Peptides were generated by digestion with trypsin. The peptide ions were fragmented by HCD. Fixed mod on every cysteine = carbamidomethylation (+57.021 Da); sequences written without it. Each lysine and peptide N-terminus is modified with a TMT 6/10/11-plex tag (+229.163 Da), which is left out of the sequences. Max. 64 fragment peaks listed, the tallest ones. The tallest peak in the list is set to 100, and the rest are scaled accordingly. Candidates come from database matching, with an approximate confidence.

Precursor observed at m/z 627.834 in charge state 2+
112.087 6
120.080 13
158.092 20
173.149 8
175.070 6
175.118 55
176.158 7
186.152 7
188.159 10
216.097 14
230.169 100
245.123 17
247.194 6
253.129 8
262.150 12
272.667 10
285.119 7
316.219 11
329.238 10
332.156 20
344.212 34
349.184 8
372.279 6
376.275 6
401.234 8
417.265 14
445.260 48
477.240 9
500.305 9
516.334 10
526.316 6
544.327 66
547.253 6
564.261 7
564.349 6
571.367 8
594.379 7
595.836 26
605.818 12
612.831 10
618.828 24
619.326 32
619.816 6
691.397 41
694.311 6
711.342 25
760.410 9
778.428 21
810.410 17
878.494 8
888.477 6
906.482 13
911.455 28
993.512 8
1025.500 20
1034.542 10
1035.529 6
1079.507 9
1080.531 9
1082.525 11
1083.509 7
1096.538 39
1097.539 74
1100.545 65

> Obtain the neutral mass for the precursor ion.
Computed: 1253.653 Da. Method: (m/z − 1.00728) × 2.

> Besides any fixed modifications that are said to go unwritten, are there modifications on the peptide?
Negative.

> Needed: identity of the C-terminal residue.
It is arginine (R).

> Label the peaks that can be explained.
175.118	y1
262.150	y2
349.184	y3
477.240	y4
711.342	y6
810.410	y7
911.455	y8
344.212	b1
445.260	b2
544.327	b3
691.397	b4
778.428	b5
906.482	b6
993.512	b7
158.092	y1-NH3
245.123	y2-NH3
332.156	y3-NH3
694.311	y6-NH3
526.316	b3-H2O
760.410	b5-H2O
888.477	b6-H2O
316.219	a1
417.265	a2
516.334	a3
878.494	a6
618.828	precursor-H2O^2+
619.326	precursor-NH3^2+
175.070	int. SS
216.097	int. SQ
112.087	immonium R-NH3
120.080	immonium F
230.169	whole tag

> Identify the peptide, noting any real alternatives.
NTVFSQSSR
Estimated probability: 99%

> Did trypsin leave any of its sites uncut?
None present.